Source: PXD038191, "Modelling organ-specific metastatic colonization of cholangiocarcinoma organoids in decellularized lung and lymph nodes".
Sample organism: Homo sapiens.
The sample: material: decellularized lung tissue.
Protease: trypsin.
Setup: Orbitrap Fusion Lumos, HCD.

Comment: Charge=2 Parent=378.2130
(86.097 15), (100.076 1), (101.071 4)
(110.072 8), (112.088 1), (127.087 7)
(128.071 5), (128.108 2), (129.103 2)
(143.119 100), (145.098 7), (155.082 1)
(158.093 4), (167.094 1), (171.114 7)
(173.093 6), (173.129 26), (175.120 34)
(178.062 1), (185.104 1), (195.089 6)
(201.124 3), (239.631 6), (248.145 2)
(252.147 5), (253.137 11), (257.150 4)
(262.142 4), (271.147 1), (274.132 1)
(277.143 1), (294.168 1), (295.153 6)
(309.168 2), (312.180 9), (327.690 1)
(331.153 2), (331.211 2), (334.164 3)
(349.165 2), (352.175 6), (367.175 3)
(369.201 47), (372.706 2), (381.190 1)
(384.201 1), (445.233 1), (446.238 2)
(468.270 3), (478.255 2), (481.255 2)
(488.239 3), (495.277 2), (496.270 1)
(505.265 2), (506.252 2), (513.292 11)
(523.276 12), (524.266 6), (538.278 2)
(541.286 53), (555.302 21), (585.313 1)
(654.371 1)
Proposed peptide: TVSGVHR - fairly high or TVSVGHR - very low
Mods: none
Monoisotopic mass: 754.4086 Da
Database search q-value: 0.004
From protein: Latent-transforming growth factor beta-binding protein 1 (LTBP1, Q14766)
Protein positions: 736-742
Precursor neutral mass: 754.411 Da
Stretches of unproven order: G4-V5
Peaks accounted for (best match):
(86.097 15) = ?, (100.076 1) = ?, (101.071 4) = ?
(110.072 8) = immonium H, (112.088 1) = immonium R-NH3, (127.087 7) = ?
(128.071 5) = ?, (128.108 2) = ?, (129.103 2) = ?
(143.119 100) = ?, (145.098 7) = ?, (155.082 1) = ?
(158.093 4) = y1-NH3, (167.094 1) = ?, (171.114 7) = ?
(173.093 6) = ?, (173.129 26) = a2, (175.120 34) = y1
(178.062 1) = ?, (185.104 1) = ?, (195.089 6) = ?
(201.124 3) = b2, (239.631 6) = ?, (248.145 2) = ?
(252.147 5) = ?, (253.137 11) = ?, (257.150 4) = ?
(262.142 4) = ?, (271.147 1) = ?, (274.132 1) = ?
(277.143 1) = ?, (294.168 1) = y2-H2O, (295.153 6) = y2-NH3
(309.168 2) = ?, (312.180 9) = y2, (327.690 1) = y6++
(331.153 2) = ?, (331.211 2) = ?, (334.164 3) = ?
(349.165 2) = ?, (352.175 6) = ?, (367.175 3) = ?
(369.201 47) = ?, (372.706 2) = ?, (381.190 1) = SGVH internal
(384.201 1) = ?, (445.233 1) = ?, (446.238 2) = ?
(468.270 3) = y4, (478.255 2) = ?, (481.255 2) = ?
(488.239 3) = ?, (495.277 2) = ?, (496.270 1) = ?
(505.265 2) = ?, (506.252 2) = ?, (513.292 11) = ?
(523.276 12) = ?, (524.266 6) = ?, (538.278 2) = y5-NH3
(541.286 53) = ?, (555.302 21) = y5, (585.313 1) = ?
(654.371 1) = y6